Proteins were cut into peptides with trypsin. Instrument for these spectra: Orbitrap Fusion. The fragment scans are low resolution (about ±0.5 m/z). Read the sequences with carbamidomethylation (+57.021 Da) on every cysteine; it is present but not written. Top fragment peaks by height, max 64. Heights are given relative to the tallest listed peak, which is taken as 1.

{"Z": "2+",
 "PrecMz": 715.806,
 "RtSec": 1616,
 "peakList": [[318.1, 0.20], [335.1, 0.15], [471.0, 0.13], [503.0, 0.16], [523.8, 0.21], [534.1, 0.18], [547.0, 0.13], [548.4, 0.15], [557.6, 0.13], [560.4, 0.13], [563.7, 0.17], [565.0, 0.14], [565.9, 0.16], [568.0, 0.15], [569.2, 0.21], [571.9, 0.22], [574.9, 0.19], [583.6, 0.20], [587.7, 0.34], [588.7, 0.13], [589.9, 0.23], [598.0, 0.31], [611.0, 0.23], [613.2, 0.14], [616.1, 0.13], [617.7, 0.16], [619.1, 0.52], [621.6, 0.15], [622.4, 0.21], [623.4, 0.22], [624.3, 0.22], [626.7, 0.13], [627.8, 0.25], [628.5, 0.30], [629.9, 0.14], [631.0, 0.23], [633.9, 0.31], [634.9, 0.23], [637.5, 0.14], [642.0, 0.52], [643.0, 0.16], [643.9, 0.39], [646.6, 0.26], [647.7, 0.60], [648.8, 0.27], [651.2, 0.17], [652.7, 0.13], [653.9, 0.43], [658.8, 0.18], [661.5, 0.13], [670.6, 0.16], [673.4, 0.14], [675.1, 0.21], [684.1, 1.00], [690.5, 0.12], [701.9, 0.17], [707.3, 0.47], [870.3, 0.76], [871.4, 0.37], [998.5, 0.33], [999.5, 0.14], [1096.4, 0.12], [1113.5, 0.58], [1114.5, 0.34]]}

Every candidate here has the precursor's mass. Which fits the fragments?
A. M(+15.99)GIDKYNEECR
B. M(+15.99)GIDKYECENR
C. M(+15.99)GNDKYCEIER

Which one? A, M(+15.99)GIDKYNEECR.

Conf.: 99%
Fragment matches: y6+ 870.3 | y8+ 1113.5 | y5+ 707.3 | y6+ 13C 871.4 | y8+ 13C 1114.5 | y7+ 998.5 | b3+ 318.1 | y2+ 335.1 | y7+ 13C 999.5 | b9+ 1096.4